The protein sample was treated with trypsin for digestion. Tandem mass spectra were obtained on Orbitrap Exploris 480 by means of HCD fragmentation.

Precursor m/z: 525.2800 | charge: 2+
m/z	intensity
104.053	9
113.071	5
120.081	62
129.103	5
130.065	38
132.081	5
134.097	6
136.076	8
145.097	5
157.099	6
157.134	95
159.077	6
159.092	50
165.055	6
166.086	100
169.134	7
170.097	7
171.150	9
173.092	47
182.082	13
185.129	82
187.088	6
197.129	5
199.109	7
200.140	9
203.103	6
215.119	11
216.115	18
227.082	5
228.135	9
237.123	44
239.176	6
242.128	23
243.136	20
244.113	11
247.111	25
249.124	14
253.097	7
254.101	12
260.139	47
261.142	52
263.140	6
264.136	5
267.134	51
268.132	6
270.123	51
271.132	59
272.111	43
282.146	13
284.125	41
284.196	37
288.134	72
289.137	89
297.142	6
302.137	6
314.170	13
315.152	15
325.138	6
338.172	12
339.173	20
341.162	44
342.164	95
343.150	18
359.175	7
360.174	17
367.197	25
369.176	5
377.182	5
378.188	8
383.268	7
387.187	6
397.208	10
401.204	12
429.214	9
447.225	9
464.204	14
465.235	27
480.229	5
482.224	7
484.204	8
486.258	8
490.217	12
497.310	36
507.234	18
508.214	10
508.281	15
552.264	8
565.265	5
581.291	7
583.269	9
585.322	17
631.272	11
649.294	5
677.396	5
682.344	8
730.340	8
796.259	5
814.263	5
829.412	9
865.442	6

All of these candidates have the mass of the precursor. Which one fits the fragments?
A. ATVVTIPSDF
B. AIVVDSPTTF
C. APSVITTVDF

Option B, AIVVDSPTTF. Matches (b and y ions) = 2 for A, 9 for B and 1 for C.

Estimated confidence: 0.99
Peak annotations:
120.08  Imm-F
157.13  a2
166.09  y1
185.13  b2
249.12  y2-H2O
267.13  y2
284.13  internal VDS-H2O
284.20  b3
302.14  internal VDS
314.17  internal VVD
383.27  b4
387.19  internal SPTT
401.20  internal VVDS
447.23  y4-H2O
465.24  y4
552.26  y5
585.32  b6
649.29  y6-H2O
865.44  y8